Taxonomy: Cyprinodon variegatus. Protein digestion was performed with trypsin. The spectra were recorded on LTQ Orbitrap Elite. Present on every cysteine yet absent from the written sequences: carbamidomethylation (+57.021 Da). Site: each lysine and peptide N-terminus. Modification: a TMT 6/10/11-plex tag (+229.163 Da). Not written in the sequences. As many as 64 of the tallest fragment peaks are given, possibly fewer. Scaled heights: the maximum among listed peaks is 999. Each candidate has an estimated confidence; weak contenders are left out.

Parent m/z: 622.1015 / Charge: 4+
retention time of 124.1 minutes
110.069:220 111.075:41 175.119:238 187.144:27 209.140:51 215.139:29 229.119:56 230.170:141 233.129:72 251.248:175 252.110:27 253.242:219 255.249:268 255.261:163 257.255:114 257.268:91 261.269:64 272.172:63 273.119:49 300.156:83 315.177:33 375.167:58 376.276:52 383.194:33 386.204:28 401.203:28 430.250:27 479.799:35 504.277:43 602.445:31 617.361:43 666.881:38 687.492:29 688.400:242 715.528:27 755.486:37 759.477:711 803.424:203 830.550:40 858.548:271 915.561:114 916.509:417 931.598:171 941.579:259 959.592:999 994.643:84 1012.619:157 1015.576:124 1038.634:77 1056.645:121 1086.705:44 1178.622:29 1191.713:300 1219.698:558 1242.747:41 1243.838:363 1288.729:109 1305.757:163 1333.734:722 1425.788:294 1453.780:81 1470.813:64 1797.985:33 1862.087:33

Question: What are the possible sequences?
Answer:
- KGDVTPYNHVLDALTLDR (near certain)

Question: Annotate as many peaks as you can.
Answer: imm H = 110.069, y1 = 175.119, int. LT-CO = 187.144, int. LT = 215.139, int. LD = 229.119, tag ion = 230.170, int. NH = 252.110, y2-NH3 = 273.119, int. LDA = 300.156, int. PYN = 375.167, y3-NH3 = 386.204, int. DALT = 401.203, y4 = 504.277, y5 = 617.361, y6 = 688.400, b3 = 759.477, y7 = 803.424, a4 = 830.550, b4 = 858.548, y8 = 916.509, a5 = 931.598, b5-H2O = 941.579, b5 = 959.592, y9 = 1015.576, b6-H2O = 1038.634, b6 = 1056.645, a7 = 1191.713, b7 = 1219.698, b9-NH3 = 1453.780, b9 = 1470.813, b12 = 1797.985

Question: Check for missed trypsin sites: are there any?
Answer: No cut occurred after K1, so the count is 1.

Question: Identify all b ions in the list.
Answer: b3, b4, b5, b6, b7, b9 and b12.

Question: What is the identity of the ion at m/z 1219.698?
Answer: The peak at m/z 1219.698 is b7: the first 7 residues (KGDVTPY), charge 1+.

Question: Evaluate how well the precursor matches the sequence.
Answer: The m/z calculates to 622.1008, so the error is +1.1 ppm.